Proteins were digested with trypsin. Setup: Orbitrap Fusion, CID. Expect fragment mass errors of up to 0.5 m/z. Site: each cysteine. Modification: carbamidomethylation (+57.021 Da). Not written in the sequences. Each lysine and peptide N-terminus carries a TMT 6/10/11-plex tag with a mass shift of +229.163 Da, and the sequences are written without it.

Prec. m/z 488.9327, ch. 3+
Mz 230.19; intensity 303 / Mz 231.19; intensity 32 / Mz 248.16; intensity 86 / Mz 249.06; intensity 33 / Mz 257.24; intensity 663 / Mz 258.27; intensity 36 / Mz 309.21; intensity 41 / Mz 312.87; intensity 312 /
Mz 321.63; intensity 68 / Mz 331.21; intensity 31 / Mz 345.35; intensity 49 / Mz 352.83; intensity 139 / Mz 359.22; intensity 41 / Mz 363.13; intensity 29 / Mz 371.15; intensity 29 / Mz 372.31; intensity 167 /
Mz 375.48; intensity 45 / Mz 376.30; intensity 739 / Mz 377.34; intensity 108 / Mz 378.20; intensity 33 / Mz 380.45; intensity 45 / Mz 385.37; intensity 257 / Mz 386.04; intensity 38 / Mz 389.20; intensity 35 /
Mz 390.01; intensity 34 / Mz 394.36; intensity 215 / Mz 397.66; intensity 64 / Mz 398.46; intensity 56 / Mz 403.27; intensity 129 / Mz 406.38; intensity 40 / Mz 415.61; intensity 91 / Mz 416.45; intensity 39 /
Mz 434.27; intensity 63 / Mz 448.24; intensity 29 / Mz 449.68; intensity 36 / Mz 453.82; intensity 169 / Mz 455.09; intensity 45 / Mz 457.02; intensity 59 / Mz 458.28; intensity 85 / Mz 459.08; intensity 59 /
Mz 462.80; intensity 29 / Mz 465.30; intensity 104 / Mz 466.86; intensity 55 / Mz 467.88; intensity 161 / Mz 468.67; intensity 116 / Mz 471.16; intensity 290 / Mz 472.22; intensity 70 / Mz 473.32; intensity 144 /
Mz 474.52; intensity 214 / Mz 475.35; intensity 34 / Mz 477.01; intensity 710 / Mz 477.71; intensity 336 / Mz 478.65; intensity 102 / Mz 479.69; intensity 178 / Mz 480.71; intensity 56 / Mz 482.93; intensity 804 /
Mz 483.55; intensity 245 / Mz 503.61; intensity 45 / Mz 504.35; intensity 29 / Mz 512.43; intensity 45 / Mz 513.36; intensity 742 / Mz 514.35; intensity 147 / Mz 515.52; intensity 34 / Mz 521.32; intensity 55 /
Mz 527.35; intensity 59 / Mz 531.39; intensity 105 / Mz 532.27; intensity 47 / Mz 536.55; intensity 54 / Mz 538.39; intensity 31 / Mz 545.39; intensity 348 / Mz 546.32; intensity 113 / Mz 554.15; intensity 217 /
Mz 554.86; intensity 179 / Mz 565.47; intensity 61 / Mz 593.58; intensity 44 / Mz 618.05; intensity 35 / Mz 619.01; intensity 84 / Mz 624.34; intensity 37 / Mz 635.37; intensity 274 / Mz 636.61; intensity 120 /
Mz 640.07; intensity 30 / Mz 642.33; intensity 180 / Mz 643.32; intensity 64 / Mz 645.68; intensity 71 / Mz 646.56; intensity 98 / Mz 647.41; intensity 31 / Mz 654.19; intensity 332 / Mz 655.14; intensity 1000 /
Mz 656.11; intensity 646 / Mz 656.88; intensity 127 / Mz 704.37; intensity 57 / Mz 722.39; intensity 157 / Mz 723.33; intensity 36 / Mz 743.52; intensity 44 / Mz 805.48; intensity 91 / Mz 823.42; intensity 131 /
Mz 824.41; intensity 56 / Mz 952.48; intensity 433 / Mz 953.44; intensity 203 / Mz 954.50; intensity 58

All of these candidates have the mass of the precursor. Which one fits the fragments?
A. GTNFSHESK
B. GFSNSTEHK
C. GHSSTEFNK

GFSNSTEHK, choice B.

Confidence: 0.99
Interpreted peaks:
482.93	precursor-H2O^3
513.36	y2
376.30	y1
477.01	b7^2
257.24	y2^2
952.48	b7
545.39	b8^2
635.37	b4
953.44	b7+i
642.33	y3
372.31	y4^2
467.88	b7-H2O^2
722.39	b5
514.35	y2+i
352.83	b5-H2O^2
823.42	b6
403.27	b6-H2O^2
377.34	y1+i
415.61	y5^2
643.32	y3+i
434.27	b2
824.41	b6+i
521.32	b3
743.52	y4
624.34	y3-H2O
723.33	b5+i